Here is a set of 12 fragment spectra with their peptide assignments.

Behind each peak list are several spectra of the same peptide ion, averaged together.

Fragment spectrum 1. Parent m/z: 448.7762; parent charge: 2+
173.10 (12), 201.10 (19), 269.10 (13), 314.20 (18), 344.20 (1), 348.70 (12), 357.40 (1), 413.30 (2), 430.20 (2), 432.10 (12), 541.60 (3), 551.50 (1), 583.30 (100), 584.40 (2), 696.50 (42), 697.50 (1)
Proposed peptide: SLIPEPLK
Certainty: 0.90
Share of listed intensity explained: 85%; Bonds covered: 2 of 7; Protein: Homoserine dehydrogenase (hom6, O94671); Organism: Schizosaccharomyces pombe
What each peak is:
583.30  y5
696.50  y6
348.70  y6^2
201.10  b2
314.20  b3
173.10  a2
584.40  y5 iso1
697.50  y6 iso1

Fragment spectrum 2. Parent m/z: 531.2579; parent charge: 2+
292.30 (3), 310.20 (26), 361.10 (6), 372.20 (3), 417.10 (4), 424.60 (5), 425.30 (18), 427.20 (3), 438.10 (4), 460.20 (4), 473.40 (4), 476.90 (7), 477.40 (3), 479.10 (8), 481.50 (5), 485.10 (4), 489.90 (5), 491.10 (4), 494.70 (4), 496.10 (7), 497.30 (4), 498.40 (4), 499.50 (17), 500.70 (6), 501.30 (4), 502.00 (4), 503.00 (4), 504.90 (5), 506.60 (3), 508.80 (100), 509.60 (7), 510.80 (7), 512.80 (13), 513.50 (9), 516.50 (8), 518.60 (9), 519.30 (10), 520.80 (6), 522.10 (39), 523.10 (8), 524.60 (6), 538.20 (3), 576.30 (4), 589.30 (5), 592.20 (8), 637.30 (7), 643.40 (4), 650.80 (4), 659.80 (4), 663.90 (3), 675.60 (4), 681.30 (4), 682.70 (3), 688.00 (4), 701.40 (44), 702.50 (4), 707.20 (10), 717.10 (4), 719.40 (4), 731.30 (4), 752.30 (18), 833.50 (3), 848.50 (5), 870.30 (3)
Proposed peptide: IPVDEM[+15.9949]WR
Certainty: 0.85
Share of listed intensity explained: 29%; Bonds covered: 3 of 7; Protein: eIF-2-alpha kinase GCN2 (gcn2, Q9HGN1); Organism: Schizosaccharomyces pombe
What each peak is:
637.30  y4
752.30  y5
310.20  b3
425.30  b4
701.40  b6
292.30  b3-H2O
522.10  precursor-H2O^2
702.50  b6 iso1

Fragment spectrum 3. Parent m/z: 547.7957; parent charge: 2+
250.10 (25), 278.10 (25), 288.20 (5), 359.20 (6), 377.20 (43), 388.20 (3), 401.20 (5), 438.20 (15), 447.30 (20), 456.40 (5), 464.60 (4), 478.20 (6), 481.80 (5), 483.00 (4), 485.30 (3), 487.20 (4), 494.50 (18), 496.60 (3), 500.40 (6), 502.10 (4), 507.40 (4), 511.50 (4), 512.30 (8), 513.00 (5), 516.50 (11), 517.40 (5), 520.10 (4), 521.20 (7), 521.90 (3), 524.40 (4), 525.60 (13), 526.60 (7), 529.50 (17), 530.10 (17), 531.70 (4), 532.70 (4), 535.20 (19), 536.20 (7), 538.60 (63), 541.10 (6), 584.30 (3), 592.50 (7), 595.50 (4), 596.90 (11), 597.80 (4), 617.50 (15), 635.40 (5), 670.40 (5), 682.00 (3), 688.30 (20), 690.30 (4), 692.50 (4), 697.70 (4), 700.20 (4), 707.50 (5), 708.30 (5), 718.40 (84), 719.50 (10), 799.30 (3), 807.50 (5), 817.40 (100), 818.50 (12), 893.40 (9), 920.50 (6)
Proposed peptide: NYVTTDILR
Certainty: 0.99
Share of listed intensity explained: 57%; Bonds covered: 7 of 8; Protein: Probable cysteine--tRNA ligase (SPAC29E6.06c, Q09860); Organism: Schizosaccharomyces pombe
What each peak is:
288.20  y2
401.20  y3
516.50  y4
617.50  y5
718.40  y6
817.40  y7
278.10  b2
377.20  b3
478.20  b4
807.50  b7
920.50  b8
359.20  b3-H2O
250.10  a2
538.60  precursor-H2O^2
517.40  y4 iso1
719.50  y6 iso1
818.50  y7 iso1

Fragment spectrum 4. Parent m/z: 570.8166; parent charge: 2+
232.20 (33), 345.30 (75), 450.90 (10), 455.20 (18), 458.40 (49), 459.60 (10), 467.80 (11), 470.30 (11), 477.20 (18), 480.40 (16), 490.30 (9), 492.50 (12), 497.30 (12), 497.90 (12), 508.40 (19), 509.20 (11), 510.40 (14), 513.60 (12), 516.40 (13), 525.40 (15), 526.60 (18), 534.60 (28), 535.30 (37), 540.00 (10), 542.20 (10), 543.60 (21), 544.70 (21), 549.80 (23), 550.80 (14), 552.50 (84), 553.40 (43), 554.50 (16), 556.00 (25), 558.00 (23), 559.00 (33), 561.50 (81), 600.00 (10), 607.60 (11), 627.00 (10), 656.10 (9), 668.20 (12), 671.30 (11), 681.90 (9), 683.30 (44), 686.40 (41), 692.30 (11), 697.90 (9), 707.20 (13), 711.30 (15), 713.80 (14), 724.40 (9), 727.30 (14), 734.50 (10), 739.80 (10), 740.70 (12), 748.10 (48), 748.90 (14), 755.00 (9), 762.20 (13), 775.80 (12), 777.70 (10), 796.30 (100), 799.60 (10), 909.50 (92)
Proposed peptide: Q[-17.0265]ETIDLLLGR
Certainty: 0.98
Share of listed intensity explained: 38%; Bonds covered: 6 of 9; Protein: Inositol-1,4,5-trisphosphate 5-phosphatase 1 (syj1, O43001); Organism: Schizosaccharomyces pombe
What each peak is:
232.20  y2
345.30  y3
458.40  y4
686.40  y6
799.60  y7
450.90  y8^2
455.20  b4
683.30  b6
796.30  b7
909.50  b8
561.50  precursor-H2O^2

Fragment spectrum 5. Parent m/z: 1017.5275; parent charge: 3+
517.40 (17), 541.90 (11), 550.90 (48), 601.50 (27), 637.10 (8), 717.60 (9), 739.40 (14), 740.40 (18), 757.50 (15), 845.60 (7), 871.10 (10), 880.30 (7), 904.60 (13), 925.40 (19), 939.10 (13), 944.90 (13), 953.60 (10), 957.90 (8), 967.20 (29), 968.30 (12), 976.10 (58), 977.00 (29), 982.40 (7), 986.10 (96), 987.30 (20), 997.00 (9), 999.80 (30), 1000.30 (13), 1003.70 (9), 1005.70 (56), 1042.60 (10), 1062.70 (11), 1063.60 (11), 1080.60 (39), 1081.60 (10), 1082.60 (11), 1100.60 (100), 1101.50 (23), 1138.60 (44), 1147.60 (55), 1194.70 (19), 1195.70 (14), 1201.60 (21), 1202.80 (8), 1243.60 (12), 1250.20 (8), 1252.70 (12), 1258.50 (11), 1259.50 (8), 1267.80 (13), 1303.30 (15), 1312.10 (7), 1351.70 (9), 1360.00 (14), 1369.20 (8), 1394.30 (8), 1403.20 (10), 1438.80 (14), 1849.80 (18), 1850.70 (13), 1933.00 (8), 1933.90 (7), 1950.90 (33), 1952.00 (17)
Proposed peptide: SLLNTDLPLIYDYEQATPGTQTVGTLAR
Certainty: 0.90
Share of listed intensity explained: 70%; Bonds covered: 15 of 27; Protein: rRNA biogenesis protein rrp5 (rrp5, O74835); Organism: Schizosaccharomyces pombe
What each peak is:
517.40  y5
717.60  y7
845.60  y8
1003.70  y10
1100.60  y11
550.90  y11^2
1201.60  y12
601.50  y12^2
637.10  y13^2
904.60  y17^2
986.10  y18^2
1042.60  y19^2
1147.60  y21^2
1312.10  y24^2
1369.20  y25^2
757.50  b7
1080.60  b10
1243.60  b11
1849.80  b16
925.40  b16^2
1950.90  b17
976.10  b17^2
1267.80  b23^2
1403.20  b26^2
1438.80  b27^2
1082.60  y11-H2O
1138.60  y21-H2O^2
1252.70  y23-H2O^2
1303.30  y24-H2O^2
739.40  b7-H2O
740.40  b7-NH3
1062.70  b10-H2O
1933.00  b17-H2O
1258.50  b23-H2O^2
1394.30  b26-H2O^2
1081.60  b10 iso1
1101.50  y11 iso1
1850.70  b16 iso1
1952.00  b17 iso1

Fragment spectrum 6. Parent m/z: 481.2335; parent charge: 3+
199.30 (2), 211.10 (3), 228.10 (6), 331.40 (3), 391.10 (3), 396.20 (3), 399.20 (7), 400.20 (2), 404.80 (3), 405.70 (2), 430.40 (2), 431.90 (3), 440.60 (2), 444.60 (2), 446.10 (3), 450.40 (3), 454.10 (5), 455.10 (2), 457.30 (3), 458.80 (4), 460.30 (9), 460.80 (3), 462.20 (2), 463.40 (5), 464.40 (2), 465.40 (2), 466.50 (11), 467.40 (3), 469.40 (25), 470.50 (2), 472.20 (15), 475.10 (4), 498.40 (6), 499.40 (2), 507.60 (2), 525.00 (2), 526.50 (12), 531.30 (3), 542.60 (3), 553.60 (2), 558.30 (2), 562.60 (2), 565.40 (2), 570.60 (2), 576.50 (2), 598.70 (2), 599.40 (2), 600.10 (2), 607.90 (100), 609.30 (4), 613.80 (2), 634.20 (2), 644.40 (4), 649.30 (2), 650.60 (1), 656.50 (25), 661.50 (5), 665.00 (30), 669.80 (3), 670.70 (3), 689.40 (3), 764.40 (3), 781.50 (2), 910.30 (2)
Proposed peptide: LNYNEFYVSHR
Certainty: 0.99
Share of listed intensity explained: 55%; Bonds covered: 8 of 10; Protein: Spindle pole body component alp6 (alp6, Q9USQ2); Organism: Schizosaccharomyces pombe
What each peak is:
399.20  y3
498.40  y4
661.50  y5
331.40  y5^2
404.80  y6^2
469.40  y7^2
526.50  y8^2
607.90  y9^2
665.00  y10^2
228.10  b2
781.50  b6
460.30  y7-H2O^2
400.20  y3 iso1
499.40  y4 iso1

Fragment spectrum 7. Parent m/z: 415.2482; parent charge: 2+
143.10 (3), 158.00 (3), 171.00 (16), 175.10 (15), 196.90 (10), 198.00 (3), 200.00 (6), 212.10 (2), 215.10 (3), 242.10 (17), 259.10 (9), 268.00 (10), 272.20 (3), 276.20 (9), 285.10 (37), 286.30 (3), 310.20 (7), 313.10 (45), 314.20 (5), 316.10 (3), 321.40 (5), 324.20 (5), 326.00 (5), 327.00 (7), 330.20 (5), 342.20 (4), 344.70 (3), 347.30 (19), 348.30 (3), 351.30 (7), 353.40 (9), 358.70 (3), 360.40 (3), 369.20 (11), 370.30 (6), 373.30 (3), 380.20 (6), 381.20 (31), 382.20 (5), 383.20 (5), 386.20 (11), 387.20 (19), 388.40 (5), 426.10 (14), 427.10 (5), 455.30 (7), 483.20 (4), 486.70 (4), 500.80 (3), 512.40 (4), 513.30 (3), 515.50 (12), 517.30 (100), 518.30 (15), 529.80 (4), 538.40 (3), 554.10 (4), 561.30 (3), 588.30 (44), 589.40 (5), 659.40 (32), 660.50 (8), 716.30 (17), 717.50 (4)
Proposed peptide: LGAAIGATR
Certainty: 0.99
Share of listed intensity explained: 61%; Bonds covered: 8 of 8; Protein: Probable electron transfer flavoprotein subunit alpha, mitochondrial (SPAC27D7.06, P78790); Organism: Schizosaccharomyces pombe
What each peak is:
175.10  y1
276.20  y2
347.30  y3
517.30  y5
588.30  y6
659.40  y7
716.30  y8
171.00  b2
242.10  b3
313.10  b4
426.10  b5
483.20  b6
158.00  y1-NH3
386.20  y4-H2O
387.20  y4-NH3
143.10  a2
259.10  y2-NH3 or y5^2
388.40  y4-NH3 iso1
427.10  b5 iso1
518.30  y5 iso1
589.40  y6 iso1
660.50  y7 iso1

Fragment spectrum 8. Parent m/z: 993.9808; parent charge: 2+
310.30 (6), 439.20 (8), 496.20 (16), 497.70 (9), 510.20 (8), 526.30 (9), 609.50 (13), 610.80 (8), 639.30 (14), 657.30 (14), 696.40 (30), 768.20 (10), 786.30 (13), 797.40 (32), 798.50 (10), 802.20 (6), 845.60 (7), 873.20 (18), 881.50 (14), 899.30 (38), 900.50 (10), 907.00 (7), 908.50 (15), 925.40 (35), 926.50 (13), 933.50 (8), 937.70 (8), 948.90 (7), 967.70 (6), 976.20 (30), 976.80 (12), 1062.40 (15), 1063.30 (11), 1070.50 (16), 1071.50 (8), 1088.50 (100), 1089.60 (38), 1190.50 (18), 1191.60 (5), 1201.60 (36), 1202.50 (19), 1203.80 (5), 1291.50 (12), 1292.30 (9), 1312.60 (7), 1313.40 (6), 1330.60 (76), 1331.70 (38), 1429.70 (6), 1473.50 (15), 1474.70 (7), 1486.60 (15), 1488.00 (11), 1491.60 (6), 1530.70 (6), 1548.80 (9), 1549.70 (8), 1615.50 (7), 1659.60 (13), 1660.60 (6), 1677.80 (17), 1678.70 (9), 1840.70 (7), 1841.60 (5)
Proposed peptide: LEEEGVEIYQTSLGEYK
Certainty: 0.99
Share of listed intensity explained: 78%; Bonds covered: 14 of 16; Protein: Alkyltransferase-like protein 1 (atl1, Q9UTN9); Organism: Schizosaccharomyces pombe
What each peak is:
310.30  y2
439.20  y3
496.20  y4
696.40  y6
797.40  y7
925.40  y8
1088.50  y9
1201.60  y10
1330.60  y11
1429.70  y12
1486.60  y13
873.20  y15^2
937.70  y16^2
657.30  b6
786.30  b7
899.30  b8
1062.40  b9
1190.50  b10
1291.50  b11
1491.60  b13
1548.80  b14
1677.80  b15
1840.70  b16
1070.50  y9-H2O
1312.60  y11-H2O
639.30  b6-H2O
768.20  b7-H2O
881.50  b8-H2O
1530.70  b14-H2O
798.50  y7 iso1
926.50  y8 iso1
1063.30  b9 iso1
1089.60  y9 iso1
1191.60  b10 iso1
1202.50  y10 iso1
1292.30  b11 iso1
1313.40  y11-H2O iso1
1331.70  y11 iso1
1549.70  b14 iso1
1678.70  b15 iso1
1841.60  b16 iso1

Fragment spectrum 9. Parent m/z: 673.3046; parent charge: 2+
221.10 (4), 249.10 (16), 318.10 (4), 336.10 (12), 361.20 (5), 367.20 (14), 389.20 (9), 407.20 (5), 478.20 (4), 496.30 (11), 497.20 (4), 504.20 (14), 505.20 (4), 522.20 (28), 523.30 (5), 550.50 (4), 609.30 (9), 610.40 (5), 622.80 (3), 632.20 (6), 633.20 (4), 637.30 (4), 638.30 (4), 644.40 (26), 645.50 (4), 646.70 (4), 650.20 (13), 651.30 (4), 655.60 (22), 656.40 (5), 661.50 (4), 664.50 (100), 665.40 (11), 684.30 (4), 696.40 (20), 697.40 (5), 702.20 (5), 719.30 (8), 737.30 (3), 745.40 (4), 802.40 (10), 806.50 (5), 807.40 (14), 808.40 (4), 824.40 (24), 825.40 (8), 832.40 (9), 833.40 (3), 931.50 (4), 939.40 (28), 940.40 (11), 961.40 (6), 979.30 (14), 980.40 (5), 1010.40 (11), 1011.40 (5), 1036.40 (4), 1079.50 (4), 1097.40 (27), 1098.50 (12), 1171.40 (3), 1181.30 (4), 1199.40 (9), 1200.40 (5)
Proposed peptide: Q[-17.0265]HSADQSLEGYK
Certainty: 0.99
Share of listed intensity explained: 78%; Bonds covered: 10 of 11; Protein: Checkpoint signal transducer rad24 (rad24, P42656); Organism: Schizosaccharomyces pombe
What each peak is:
367.20  y3
496.30  y4
609.30  y5
696.40  y6
824.40  y7
939.40  y8
1010.40  y9
1097.40  y10
249.10  b2
336.10  b3
407.20  b4
522.20  b5
650.20  b6
737.30  b7
979.30  b9
1036.40  b10
1199.40  b11
478.20  y4-H2O
807.40  y7-NH3
1079.50  y10-H2O
318.10  b3-H2O
389.20  b4-H2O
504.20  b5-H2O
632.20  b6-H2O
719.30  b7-H2O
832.40  b8-H2O
961.40  b9-H2O
221.10  a2
664.50  precursor-H2O^2
497.20  y4 iso1
523.30  b5 iso1
610.40  y5 iso1
651.30  b6 iso1
697.40  y6 iso1
808.40  y7-NH3 iso1
825.40  y7 iso1
940.40  y8 iso1
980.40  b9 iso1
1011.40  y9 iso1
1098.50  y10 iso1
1200.40  b11 iso1

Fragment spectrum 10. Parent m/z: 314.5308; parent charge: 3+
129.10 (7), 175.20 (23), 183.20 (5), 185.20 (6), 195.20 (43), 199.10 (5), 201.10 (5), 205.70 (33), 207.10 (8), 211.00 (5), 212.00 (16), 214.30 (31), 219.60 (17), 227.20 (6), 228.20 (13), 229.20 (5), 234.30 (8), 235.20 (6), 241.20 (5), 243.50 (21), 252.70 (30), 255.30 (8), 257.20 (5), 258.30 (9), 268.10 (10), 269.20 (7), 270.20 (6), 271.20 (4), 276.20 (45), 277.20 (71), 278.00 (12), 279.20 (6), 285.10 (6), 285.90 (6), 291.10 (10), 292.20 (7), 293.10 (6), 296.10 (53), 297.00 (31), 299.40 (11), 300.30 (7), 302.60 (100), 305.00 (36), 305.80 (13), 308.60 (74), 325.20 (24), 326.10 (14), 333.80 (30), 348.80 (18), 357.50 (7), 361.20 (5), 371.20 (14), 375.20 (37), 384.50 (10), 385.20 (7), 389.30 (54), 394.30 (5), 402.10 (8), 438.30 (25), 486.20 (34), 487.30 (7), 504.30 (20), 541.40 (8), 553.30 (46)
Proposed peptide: KVPLDLTR
Certainty: 0.99
Share of listed intensity explained: 43%; Bonds covered: 6 of 7; Protein: Uncharacterized protein C11D3.14c (SPAC11D3.14c, Q10093); Organism: Schizosaccharomyces pombe
What each peak is:
175.20  y1
276.20  y2
389.30  y3
195.20  y3^2
504.30  y4
252.70  y4^2
228.20  b2
325.20  b3
438.30  b4
219.60  b4^2
553.30  b5
277.20  b5^2
333.80  b6^2
384.50  b7^2
308.60  precursor-H2O^3

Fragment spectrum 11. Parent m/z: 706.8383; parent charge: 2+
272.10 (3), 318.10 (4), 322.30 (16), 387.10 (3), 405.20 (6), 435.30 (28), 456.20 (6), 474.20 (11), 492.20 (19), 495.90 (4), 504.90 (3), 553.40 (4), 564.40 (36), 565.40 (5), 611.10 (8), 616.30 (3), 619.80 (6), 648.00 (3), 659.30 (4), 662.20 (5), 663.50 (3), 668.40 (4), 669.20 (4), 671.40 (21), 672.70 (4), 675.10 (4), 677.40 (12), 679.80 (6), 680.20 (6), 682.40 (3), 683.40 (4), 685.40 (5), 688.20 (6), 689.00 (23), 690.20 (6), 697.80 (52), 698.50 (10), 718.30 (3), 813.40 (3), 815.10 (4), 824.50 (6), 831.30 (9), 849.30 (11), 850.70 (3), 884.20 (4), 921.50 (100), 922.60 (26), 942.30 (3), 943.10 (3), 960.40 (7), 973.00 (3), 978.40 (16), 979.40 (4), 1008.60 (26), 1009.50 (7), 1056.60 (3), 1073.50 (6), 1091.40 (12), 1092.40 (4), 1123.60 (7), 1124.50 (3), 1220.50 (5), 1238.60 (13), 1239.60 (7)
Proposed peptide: SSDDSPFLEIFR
Certainty: 0.99
Share of listed intensity explained: 70%; Bonds covered: 8 of 11; Protein: U3 small nucleolar RNA-associated protein 20 (utp20, O60055); Organism: Schizosaccharomyces pombe
What each peak is:
322.30  y2
435.30  y3
564.40  y4
677.40  y5
824.50  y6
921.50  y7
1008.60  y8
504.90  y8^2
1123.60  y9
405.20  b4
492.20  b5
849.30  b8
978.40  b9
1091.40  b10
272.10  b3-H2O
387.10  b4-H2O
474.20  b5-H2O
718.30  b7-H2O
831.30  b8-H2O
960.40  b9-H2O
1073.50  b10-H2O
1238.60  y10 or b11
697.80  precursor-H2O^2
565.40  y4 iso1
922.60  y7 iso1
979.40  b9 iso1
1009.50  y8 iso1
1092.40  b10 iso1
1124.50  y9 iso1

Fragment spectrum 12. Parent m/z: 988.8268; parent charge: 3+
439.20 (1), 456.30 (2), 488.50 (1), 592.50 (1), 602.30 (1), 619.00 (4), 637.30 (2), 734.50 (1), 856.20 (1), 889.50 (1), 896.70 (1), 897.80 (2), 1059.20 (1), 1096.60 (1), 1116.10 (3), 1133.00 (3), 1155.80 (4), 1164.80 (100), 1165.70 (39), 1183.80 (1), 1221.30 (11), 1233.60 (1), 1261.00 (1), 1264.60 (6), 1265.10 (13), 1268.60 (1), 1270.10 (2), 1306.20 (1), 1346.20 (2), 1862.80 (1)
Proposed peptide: SGEYSIPNLNIVDELHSYLLQIGDM[+15.9949]K
Certainty: 0.90
Share of listed intensity explained: 62%; Bonds covered: 4 of 25; Protein: Uncharacterized protein C16H5.12c (SPBC16H5.12c, O42947); Organism: Schizosaccharomyces pombe
What each peak is:
1116.10  y19^2
1164.80  y20^2
1221.30  y21^2
1265.10  y22^2
1155.80  y20-H2O^2

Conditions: This one is from Schizosaccharomyces pombe. Frag. method: CID. Fragment masses are of low resolution, good to about 0.5 m/z.